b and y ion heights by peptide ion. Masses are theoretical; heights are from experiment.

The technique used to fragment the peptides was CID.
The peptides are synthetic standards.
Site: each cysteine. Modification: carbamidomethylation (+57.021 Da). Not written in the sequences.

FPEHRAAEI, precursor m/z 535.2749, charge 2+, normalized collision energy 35
```
  245.128,22 [b2+]
  261.145,6 [y2+]
  280.164,2 [y5++]
  332.182,2 [y3+]
  334.169,1 [b5++]
  348.693,12 [y6++]
  369.688,10 [b6++]
  374.171,16 [b3+]
  405.206,16 [b7++]
  413.214,19 [y7++]
  461.741,100 [y8++]
  469.728,89 [b8++]
  511.230,17 [b4+]
  559.320,11 [y5+]
  667.331,8 [b5+]
  696.379,27 [y6+]
  738.368,6 [b6+]
  809.405,19 [b7+]
  825.421,23 [y7+]
  922.474,12 [y8+]
  938.448,3 [b8+]
```

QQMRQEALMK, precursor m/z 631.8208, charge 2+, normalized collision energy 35
```
  257.124,9 [b2+]
  278.153,33 [y2+]
  296.162,7 [y5++]
  336.666,1 [b5++]
  388.165,1 [b3+]
  391.237,22 [y3+]
  401.187,12 [b6++]
  436.706,23 [b7++]
  438.242,5 [y7++]
  462.274,51 [y4+]
  493.248,35 [b8++]
  544.266,22 [b4+]
  558.768,36 [b9++]
  591.317,81 [y5+]
  672.325,10 [b5+]
  719.376,18 [y6+]
  801.367,66 [b6+]
  872.404,31 [b7+]
  875.477,12 [y7+]
  985.488,100 [b8+]
  1006.517,14 [y8+]
  1116.529,79 [b9+]
  1134.576,13 [y9+]
```

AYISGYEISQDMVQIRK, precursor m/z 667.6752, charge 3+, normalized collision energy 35
```
  235.108,9 [b2+]
  303.214,2 [y2+]
  322.216,1 [y5++]
  348.192,5 [b3+]
  387.736,1 [y6++]
  416.298,1 [y3+]
  435.224,3 [b4+]
  445.250,1 [y7++]
  492.245,1 [b5+]
  509.279,1 [y8++]
  544.357,1 [y4+]
  552.795,2 [y9++]
  609.337,2 [y10++]
  643.425,1 [y5+]
  655.309,2 [b6+]
  673.858,1 [y11++]
  755.390,9 [y12++]
  774.465,1 [y6+]
  783.901,15 [y13++]
  784.351,19 [b7+]
  827.417,88 [y14++]
  883.959,100 [y15++]
  889.492,1 [y7+]
  897.435,1 [b8+]
  927.956,1 [b16++]
  965.491,1 [y16++]
  984.467,1 [b9+]
  1017.551,1 [y8+]
  1104.583,1 [y9+]
  1112.526,1 [b10+]
  1217.667,1 [y10+]
  1227.553,1 [b11+]
  1358.593,1 [b12+]
  1457.662,1 [b13+]
```

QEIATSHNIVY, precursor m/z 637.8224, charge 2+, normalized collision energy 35
```
  182.081,1 [y1+]
  258.108,2 [b2+]
  281.150,12 [y2+]
  323.171,1 [y5++]
  366.687,1 [y6++]
  371.193,2 [b3+]
  384.188,1 [b7++]
  394.234,1 [y3+]
  417.211,1 [y7++]
  441.209,4 [b8++]
  442.230,2 [b4+]
  452.730,1 [y8++]
  497.751,52 [b9++]
  508.277,2 [y4+]
  509.272,1 [y9++]
  543.277,1 [b5+]
  547.285,100 [b10++]
  573.793,1 [y10++]
  630.309,1 [b6+]
  645.336,1 [y5+]
  732.367,3 [y6+]
  767.368,1 [b7+]
  833.415,4 [y7+]
  881.411,2 [b8+]
  904.452,4 [y8+]
  994.495,25 [b9+]
  1017.536,4 [y9+]
  1093.564,7 [b10+]
  1146.579,1 [y10+]
```

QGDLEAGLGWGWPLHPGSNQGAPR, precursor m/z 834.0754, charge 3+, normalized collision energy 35
```
  272.172,1 [y2+]
  301.114,2 [b3+]
  343.209,1 [y3+]
  365.186,1 [y7++]
  400.230,2 [y4+]
  414.198,3 [b4+]
  442.223,7 [y9++]
  510.752,12 [y10++]
  528.289,2 [y5+]
  543.241,5 [b5+]
  567.294,1 [y11++]
  614.278,5 [b6+]
  615.821,96 [y12++]
  642.332,2 [y6+]
  671.299,3 [b7+]
  708.860,27 [y13++]
  729.364,5 [y7+]
  737.371,53 [y14++]
  784.384,11 [b8+]
  786.385,14 [y8+]
  809.394,5 [b15++]
  841.405,2 [b9+]
  858.921,100 [y16++]
  883.438,61 [y9+]
  915.463,20 [y17++]
  943.974,80 [y18++]
  979.493,85 [y19++]
  986.969,2 [b19++]
  1020.497,10 [y10+]
  1027.484,5 [b10+]
  1044.014,36 [y20++]
  1079.509,1 [b21++]
  1084.506,4 [b11+]
  1100.556,23 [y21++]
  1115.027,2 [b22++]
  1133.581,3 [y11+]
  1158.069,7 [y22++]
  1163.554,3 [b23++]
  1186.580,3 [y23++]
  1230.634,9 [y12+]
  1270.585,8 [b12+]
  1367.638,1 [b13+]
  1416.713,1 [y13+]
  1473.735,1 [y14+]
  1480.722,1 [b14+]
  1617.781,1 [b15+]
  1716.835,1 [y16+]
```

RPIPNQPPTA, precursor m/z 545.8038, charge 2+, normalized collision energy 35
```
  191.103,2 [y2+]
  254.161,12 [b2+]
  288.155,4 [y3+]
  289.674,1 [b5++]
  353.703,4 [b6++]
  367.245,58 [b3+]
  385.208,97 [y4+]
  402.230,8 [b7++]
  450.756,7 [b8++]
  464.298,1 [b4+]
  501.280,48 [b9++]
  513.267,4 [y5+]
  578.341,6 [b5+]
  627.310,1 [y6+]
  706.399,100 [b6+]
  724.362,39 [y7+]
  803.452,2 [b7+]
  837.446,10 [y8+]
  900.505,2 [b8+]
  934.499,1 [y9+]
  1001.553,1 [b9+]
```

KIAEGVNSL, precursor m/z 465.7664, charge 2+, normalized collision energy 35
```
  132.102,1 [y1+]
  219.134,21 [y2+]
  242.186,5 [b2+]
  313.223,29 [b3+]
  333.177,56 [y3+]
  356.703,2 [b7++]
  400.219,36 [b8++]
  432.245,3 [y4+]
  442.266,43 [b4+]
  489.267,17 [y5+]
  499.287,3 [b5+]
  598.356,100 [b6+]
  618.309,30 [y6+]
  689.346,11 [y7+]
  712.399,29 [b7+]
  799.431,34 [b8+]
  802.430,1 [y8+]
```

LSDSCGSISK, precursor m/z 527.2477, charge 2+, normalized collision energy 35
```
  201.123,22 [b2+]
  234.145,18 [y2+]
  246.145,3 [y5++]
  316.150,10 [b3+]
  326.160,2 [y6++]
  347.229,9 [y3+]
  403.182,9 [b4+]
  427.190,13 [y8++]
  434.261,13 [y4+]
  470.706,11 [y9++]
  491.282,48 [y5+]
  563.213,12 [b5+]
  620.234,5 [b6+]
  651.313,29 [y6+]
  707.266,6 [b7+]
  738.345,31 [y7+]
  820.351,12 [b8+]
  853.372,100 [y8+]
  907.383,10 [b9+]
  940.404,43 [y9+]
```

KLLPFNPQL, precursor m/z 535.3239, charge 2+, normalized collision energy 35
```
  242.186,4 [b2+]
  260.160,1 [y2+]
  300.199,1 [b5++]
  355.270,80 [b3+]
  357.213,32 [y3+]
  357.221,32 [b6++]
  405.747,2 [b7++]
  452.323,3 [b4+]
  469.777,35 [b8++]
  471.256,6 [y4+]
  599.392,5 [b5+]
  618.325,1 [y5+]
  713.434,36 [b6+]
  715.377,100 [y6+]
  810.487,2 [b7+]
  828.461,7 [y7+]
  938.546,10 [b8+]
  941.545,1 [y8+]
```

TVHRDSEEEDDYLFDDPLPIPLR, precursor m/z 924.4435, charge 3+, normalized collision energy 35
```
  288.203,1 [y2+]
  298.200,1 [y5++]
  338.182,1 [b3+]
  385.256,18 [y3+]
  413.196,1 [b7++]
  494.283,1 [b4+]
  498.340,2 [y4+]
  518.295,1 [y9++]
  542.239,2 [b9++]
  591.830,2 [y10++]
  595.393,23 [y5+]
  599.752,2 [b10++]
  609.310,1 [b5+]
  648.372,2 [y11++]
  657.266,10 [b11++]
  708.477,4 [y6+]
  729.903,2 [y12++]
  738.797,24 [b12++]
  787.417,3 [y13++]
  795.339,37 [b13++]
  805.529,35 [y7+]
  825.385,4 [b7+]
  868.874,18 [b14++]
  909.451,4 [y15++]
  926.387,1 [b15++]
  954.428,2 [b8+]
  983.901,50 [b16++]
  1032.427,6 [b17++]
  1035.583,15 [y9+]
  1038.494,1 [y17++]
  1083.470,2 [b9+]
  1088.969,45 [b18++]
  1137.495,5 [b19++]
  1139.524,2 [y19++]
  1182.652,22 [y10+]
  1194.037,100 [b20++]
  1198.497,3 [b10+]
  1217.574,2 [y20++]
  1242.564,2 [b21++]
  1286.104,2 [y21++]
  1295.736,6 [y11+]
  1299.106,12 [b22++]
  1313.524,3 [b11+]
  1335.638,1 [y22++]
  1458.799,2 [y12+]
  1476.587,3 [b12+]
  1573.826,1 [y13+]
  1589.671,3 [b13+]
  1688.853,1 [y14+]
  1736.740,1 [b14+]
  1851.767,1 [b15+]
  1966.794,2 [b16+]
```

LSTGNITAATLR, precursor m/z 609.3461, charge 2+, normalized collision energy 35
```
  175.119,1 [y1+]
  201.123,2 [b2+]
  288.203,2 [y2+]
  302.171,1 [b3+]
  316.690,1 [y6++]
  359.193,2 [b4+]
  373.232,1 [y7++]
  389.251,10 [y3+]
  430.253,1 [y8++]
  458.764,1 [y9++]
  460.288,16 [y4+]
  473.235,4 [b5+]
  509.288,10 [y10++]
  531.325,22 [y5+]
  552.804,10 [y11++]
  586.320,10 [b6+]
  632.373,100 [y6+]
  687.367,2 [b7+]
  745.457,26 [y7+]
  758.404,2 [b8+]
  829.441,3 [b9+]
  859.500,15 [y8+]
  916.521,25 [y9+]
  930.489,1 [b10+]
  1017.569,13 [y10+]
  1043.573,1 [b11+]
  1104.601,3 [y11+]
```

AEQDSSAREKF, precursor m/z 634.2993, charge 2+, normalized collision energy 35
```
  201.087,13 [b2+]
  294.181,10 [y2+]
  329.146,15 [b3+]
  412.717,5 [y7++]
  423.191,16 [b8++]
  423.224,16 [y3+]
  444.173,56 [b4+]
  470.230,6 [y8++]
  531.205,12 [b5+]
  534.259,100 [y9++]
  551.760,56 [b10++]
  579.325,30 [y4+]
  598.781,44 [y10++]
  618.237,3 [b6+]
  650.362,20 [y5+]
  689.274,2 [b7+]
  737.394,38 [y6+]
  824.426,96 [y7+]
  845.375,19 [b8+]
  939.453,34 [y8+]
  974.417,52 [b9+]
  1067.512,15 [y9+]
  1102.512,7 [b10+]
```